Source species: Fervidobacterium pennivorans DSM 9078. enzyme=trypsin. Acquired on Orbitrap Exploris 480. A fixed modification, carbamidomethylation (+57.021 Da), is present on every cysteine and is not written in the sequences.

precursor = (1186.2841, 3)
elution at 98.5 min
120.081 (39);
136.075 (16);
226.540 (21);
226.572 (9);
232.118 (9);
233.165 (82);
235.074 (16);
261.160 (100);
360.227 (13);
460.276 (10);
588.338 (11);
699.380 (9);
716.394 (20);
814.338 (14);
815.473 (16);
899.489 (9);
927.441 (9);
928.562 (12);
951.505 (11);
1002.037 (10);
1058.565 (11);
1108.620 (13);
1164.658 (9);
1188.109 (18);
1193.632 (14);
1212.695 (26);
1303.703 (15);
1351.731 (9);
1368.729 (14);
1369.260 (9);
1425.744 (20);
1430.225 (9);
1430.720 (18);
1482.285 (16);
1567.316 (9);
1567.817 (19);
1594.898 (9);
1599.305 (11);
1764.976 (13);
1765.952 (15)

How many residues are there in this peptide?
32 residues.

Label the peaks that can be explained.
460.276,y4
588.338,y5
716.394,y6
815.473,y7
928.562,y8
1212.695,y11
1764.976,y17
951.505,y18²⁺
1002.037,y19²⁺
1058.565,y20²⁺
1164.658,y22²⁺
1303.703,y24²⁺
1425.744,y26²⁺
1482.285,y27²⁺
1599.305,y29²⁺
261.160,b2
360.227,b3
699.380,y6-NH3
1567.316,y29-CH4SO²⁺
233.165,a2
235.074,int SM[Oxidation]
120.081,immonium F
136.075,immonium Y
1567.817,y29-CH4SO²⁺+i

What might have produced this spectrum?
FLVSM[Oxidation]LDEYDIVITHGNGPQVGNLLVQQELAK (0.99)